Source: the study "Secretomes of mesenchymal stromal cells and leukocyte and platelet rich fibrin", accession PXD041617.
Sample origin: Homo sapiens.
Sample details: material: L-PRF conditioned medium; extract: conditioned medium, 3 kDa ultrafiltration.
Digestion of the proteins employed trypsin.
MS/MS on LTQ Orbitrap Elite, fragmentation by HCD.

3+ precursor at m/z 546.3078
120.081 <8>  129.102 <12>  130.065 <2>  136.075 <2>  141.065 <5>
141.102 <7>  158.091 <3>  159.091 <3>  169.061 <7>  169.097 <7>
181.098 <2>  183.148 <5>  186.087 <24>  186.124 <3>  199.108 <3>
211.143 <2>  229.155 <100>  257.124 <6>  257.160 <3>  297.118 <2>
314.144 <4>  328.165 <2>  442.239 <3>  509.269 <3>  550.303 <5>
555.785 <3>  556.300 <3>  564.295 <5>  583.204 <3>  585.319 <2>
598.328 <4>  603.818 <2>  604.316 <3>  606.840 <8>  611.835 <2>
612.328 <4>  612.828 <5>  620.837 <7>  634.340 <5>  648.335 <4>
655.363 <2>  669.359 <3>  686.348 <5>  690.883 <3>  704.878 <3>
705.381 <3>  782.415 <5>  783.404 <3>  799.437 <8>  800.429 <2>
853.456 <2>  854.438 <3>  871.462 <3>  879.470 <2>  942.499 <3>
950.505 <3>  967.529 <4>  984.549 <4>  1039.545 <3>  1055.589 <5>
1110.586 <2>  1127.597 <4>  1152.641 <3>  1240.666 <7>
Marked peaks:
- y2, 229.16
- y11++, 598.33
- b2, 186.09
- b3, 257.12
- b4, 314.14
- b5, 442.24
- b8, 782.42
- b9, 879.47
- b11, 1127.60
- b11++, 564.30
- b12, 1240.67
- b12++, 620.84
- b13++, 669.36
- b14++, 704.88
- y2-H2O, 211.14
- b2-NH3, 169.06
- b4-NH3, 297.12
- b11-NH3++, 555.79
- b12-H2O++, 611.84
- b12-NH3++, 612.33
- a2, 158.09
- internal PA-CO, 141.10
- internal PA, 169.10
- internal PT-H2O, 181.10
- internal GK, 186.12
- internal PT, 199.11
- internal AGK, 257.16
- internal PKDPTF, 686.35
- Imm-F, 120.08
- b12-NH3++ 13C, 612.83
- b14++ 13C, 705.38
Candidate: ANAGKPKDPTFIPAPI (prob. 99%)
Modifications: none; Formula: C76H121N19O21; Calculated monoisotopic mass: 1635.8984 Da; Organism: Homo sapiens